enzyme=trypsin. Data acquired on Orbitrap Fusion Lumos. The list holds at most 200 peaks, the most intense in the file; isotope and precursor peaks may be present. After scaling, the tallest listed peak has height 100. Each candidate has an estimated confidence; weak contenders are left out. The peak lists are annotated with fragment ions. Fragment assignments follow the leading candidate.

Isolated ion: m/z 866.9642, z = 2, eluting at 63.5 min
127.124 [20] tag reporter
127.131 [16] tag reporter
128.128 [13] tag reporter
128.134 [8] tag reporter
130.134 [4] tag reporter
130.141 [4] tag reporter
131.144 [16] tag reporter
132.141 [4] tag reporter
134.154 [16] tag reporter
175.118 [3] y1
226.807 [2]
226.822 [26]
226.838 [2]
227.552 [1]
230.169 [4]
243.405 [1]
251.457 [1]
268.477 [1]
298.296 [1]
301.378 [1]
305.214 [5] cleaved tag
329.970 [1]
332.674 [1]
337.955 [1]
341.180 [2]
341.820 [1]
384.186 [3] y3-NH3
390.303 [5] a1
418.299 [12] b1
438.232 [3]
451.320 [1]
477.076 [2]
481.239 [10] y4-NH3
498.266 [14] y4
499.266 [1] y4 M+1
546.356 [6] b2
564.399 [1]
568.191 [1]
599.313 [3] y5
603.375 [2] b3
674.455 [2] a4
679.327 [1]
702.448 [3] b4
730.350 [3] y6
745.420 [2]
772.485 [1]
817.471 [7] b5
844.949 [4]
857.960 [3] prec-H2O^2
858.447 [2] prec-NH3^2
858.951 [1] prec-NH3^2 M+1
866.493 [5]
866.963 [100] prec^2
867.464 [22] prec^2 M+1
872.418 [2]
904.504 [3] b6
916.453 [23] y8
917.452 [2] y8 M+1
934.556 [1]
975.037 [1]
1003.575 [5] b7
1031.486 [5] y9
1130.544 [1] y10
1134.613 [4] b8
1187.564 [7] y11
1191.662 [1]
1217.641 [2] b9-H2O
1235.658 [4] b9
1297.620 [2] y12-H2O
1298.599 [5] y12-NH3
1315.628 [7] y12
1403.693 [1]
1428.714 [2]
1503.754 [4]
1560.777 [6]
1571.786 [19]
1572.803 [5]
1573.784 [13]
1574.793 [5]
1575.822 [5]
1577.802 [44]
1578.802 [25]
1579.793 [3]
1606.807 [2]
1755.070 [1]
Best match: [TMTpro]-LQGVDSVMTPPER
Assignment confidence: almost certain
Elemental formula: C68[13C]7H126N18[15N]2O24S | Calculated mass: 1731.9150 Da | Share of listed intensity explained: 65% | Backbone bonds with an ion: 10 of 12 | Precursor neutral mass: 1731.914 Da